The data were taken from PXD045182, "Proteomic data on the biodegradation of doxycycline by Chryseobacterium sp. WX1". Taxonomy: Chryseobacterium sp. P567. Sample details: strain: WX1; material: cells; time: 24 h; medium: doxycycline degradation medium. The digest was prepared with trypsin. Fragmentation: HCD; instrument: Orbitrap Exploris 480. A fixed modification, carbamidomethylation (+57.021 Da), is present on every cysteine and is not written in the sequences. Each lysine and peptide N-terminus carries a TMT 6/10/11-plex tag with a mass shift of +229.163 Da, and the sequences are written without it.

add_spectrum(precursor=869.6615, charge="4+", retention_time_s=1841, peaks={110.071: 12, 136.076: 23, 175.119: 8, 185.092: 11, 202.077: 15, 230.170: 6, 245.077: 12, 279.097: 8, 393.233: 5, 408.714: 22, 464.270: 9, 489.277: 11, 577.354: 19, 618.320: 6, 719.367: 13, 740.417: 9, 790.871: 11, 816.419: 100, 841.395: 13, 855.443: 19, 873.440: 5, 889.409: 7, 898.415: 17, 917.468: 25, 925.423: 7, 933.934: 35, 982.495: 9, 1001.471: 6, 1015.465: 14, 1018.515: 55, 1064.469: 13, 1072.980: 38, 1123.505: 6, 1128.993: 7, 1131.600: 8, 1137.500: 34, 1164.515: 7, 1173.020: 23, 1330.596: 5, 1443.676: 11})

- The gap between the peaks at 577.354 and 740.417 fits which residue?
  The difference is 163.063, which corresponds to tyrosine (Y), residue mass 163.063.

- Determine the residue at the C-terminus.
  It is arginine (R).

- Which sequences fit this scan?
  {"YAIYDNCNSLHTNAYDEAITTPTEQSVR": "near certain"}

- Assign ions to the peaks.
  110.071 (imm(H)) | 136.076 (imm(Y)) | 175.119 (y1) | 230.170 (intact tag) | 245.077 (DE internal) | 279.097 (YD internal) | 393.233 (b1) | 408.714 (y7^2+) | 464.270 (b2) | 489.277 (y4) | 577.354 (b3) | 618.320 (y5) | 719.367 (y6) | 740.417 (b4) | 790.871 (b11^2+) | 816.419 (y7) | 841.395 (b12^2+) | 855.443 (b5) | 889.409 (b13-18^2+) | 898.415 (b13^2+) | 917.468 (y8) | 925.423 (b14-17^2+) | 933.934 (b14^2+) | 1015.465 (b15^2+) | 1018.515 (y9) | 1064.469 (b16-17^2+) | 1072.980 (b16^2+) | 1128.993 (b17-17^2+) | 1131.600 (y10) | 1137.500 (b17^2+) | 1164.515 (b18-17^2+) | 1173.020 (b18^2+) | 1330.596 (b9) | 1443.676 (b10)

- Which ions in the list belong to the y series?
  y1, y4, y5, y6, y7, y8, y9 and y10.

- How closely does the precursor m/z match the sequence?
  -0.9 ppm, based on a calculated m/z of 869.6623.

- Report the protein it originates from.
  Fused isobutyryl-CoA mutase (icmF, A0A1Z3W583, Chryseobacterium indologenes), residues 911 to 938; the same sequence is also encoded elsewhere (other genes: 1).